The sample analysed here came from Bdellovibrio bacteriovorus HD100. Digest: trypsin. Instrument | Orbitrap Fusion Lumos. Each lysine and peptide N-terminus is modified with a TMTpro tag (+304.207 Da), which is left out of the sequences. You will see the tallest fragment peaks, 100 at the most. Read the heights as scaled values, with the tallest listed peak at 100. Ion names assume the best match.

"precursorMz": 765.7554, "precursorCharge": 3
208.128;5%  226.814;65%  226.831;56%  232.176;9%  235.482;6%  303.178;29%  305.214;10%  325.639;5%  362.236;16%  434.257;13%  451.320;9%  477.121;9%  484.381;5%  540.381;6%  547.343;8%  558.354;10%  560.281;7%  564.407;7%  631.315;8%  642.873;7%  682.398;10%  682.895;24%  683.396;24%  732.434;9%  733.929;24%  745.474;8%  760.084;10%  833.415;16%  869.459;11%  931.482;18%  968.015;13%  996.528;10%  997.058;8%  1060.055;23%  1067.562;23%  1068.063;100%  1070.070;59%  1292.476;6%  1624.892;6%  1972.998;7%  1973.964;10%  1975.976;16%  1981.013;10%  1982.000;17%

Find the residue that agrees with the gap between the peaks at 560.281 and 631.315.
It works out to 71.034, which fits alanine (A) (residue mass 71.037).

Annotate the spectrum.
y2 (303.178), tag ion (305.214), b1 (362.236), b3 (558.354), y5 (560.281), y6 (631.315), b8++ (682.398), y10++ (682.895), y10++ isotope (683.396), precursor-NH3+++ (760.084), y8 (833.415), y14++ (869.459), b7 (931.482), b15++ (997.058)

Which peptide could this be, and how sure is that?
{"GPVNSGDKVTTAAGEQR": "99%"}

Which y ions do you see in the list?
y2, y5, y6, y8, y10 and y14.